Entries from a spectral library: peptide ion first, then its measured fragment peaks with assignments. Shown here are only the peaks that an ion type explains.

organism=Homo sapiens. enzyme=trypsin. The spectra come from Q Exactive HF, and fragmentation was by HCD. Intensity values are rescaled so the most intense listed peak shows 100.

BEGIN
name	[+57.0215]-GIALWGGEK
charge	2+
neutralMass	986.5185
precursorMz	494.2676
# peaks
'84.045' '3.97' [Imm-E-H2O]
'84.081' '6.51' [Imm-K-NH3]
'86.097' '57.67' [Imm-L/I]
'87.056' '9.96' [a1]
'102.055' '2.75' [Imm-E]
'115.050' '2.51' [b1]
'129.102' '8.89' [y1-H2O]
'130.086' '4.20' [y1-NH3]
'147.113' '7.60' [y1]
'157.133' '3.60' [int(IA-CO)]
'159.092' '18.24' [Imm-W]
'185.129' '2.26' [int(IA)]
'187.087' '3.03' [y4-NH3^2+]
'200.139' '100.00' [a2]
'228.134' '15.19' [b2]
'258.145' '2.80' [y2-H2O]
'276.155' '2.69' [y2]
'299.171' '6.89' [b3]
'301.129' '1.99' [int(WGG)]
'333.176' '6.52' [y3]
'390.198' '18.23' [y4]
'430.171' '2.16' [int(WGGE)]
'576.278' '17.79' [y5]
'689.359' '7.71' [y6]
'760.398' '23.55' [y7]
END
Assignment confidence: 85%

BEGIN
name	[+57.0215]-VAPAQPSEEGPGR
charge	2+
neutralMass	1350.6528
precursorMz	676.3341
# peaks
'101.071' '21.63' [Imm-Q]
'102.055' '2.27' [Imm-E]
'129.102' '100.00' [a1]
'141.102' '11.15' [int(AP-CO)]
'157.097' '2.67' [b1]
'169.097' '17.18' [int(AP)]
'175.119' '6.29' [y1]
'185.092' '1.86' [int(PS)]
'200.139' '58.74' [a2]
'228.134' '22.08' [b2]
'240.134' '6.05' [int(APA)]
'297.155' '38.38' [int(PAQ)]
'329.195' '2.47' [y3]
'386.214' '16.38' [y4]
'414.696' '3.46' [y8^2+]
'469.720' '12.68' [y9-H2O^2+]
'478.725' '1.84' [y9^2+]
'515.256' '6.65' [y5]
'554.257' '2.33' [y11-NH3^2+]
'562.769' '14.45' [y11^2+]
'598.290' '1.89' [y12^2+]
'644.305' '1.79' [y6]
'731.331' '4.41' [y7]
'828.383' '75.15' [y8]
'939.420' '5.33' [y9-NH3]
'956.442' '6.01' [y9]
'1027.479' '7.54' [y10]
'1107.505' '3.06' [y11-NH3]
'1124.532' '68.07' [y11]
END
Assignment confidence: 85%